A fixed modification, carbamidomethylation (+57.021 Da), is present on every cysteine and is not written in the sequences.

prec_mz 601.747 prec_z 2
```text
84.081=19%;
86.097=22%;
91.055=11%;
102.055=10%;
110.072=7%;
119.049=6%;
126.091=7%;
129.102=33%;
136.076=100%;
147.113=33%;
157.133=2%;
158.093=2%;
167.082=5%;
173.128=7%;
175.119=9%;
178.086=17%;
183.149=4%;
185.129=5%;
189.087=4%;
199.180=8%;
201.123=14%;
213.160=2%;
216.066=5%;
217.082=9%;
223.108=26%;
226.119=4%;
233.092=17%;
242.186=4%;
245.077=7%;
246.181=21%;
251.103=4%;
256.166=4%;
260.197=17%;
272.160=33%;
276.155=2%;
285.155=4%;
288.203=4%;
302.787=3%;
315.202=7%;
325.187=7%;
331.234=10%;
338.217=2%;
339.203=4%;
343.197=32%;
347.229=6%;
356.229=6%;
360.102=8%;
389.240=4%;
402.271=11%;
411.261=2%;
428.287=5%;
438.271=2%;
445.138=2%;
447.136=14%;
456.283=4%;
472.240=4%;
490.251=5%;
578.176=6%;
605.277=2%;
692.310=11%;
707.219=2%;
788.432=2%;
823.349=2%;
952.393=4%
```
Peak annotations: 84.081 [K-NH3 immonium]; 102.055 [E immonium]; 129.102 [y1-H2O+]; 136.076 [Y immonium]; 147.113 [y1+]; 223.108 [a2+]; 233.092 [b2-H2O+]; 246.181 [y2+]; 251.103 [b2+]; 343.197 [y3-H2O+]; 360.102 [int DED]; 447.136 [int SDED]; 472.240 [y4-H2O+]; 490.251 [y4+]; 605.277 [y5+]; 692.310 [y6+]; 823.349 [y7+]; 952.393 [y8+]
Likeliest peptide: YSEMSDEDVK - confident
PTMs: none; Chemical formula: C49H75N11O22S; Calculated monoisotopic mass: 1201.4809 Da; Intensity explained: 53%; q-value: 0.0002; Protein: Elongation factor 2 (EFT1, P32324); Protein positions: 78-87; Termini: one end was not made by the enzyme; Residues the ladder does not order: Y1-S2, E7-D8

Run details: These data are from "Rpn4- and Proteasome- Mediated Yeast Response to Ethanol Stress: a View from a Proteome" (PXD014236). The sample comes from Saccharomyces cerevisiae. Sample details: medium: YPD. The digest was prepared with trypsin. The measurements were made on Q Exactive HF.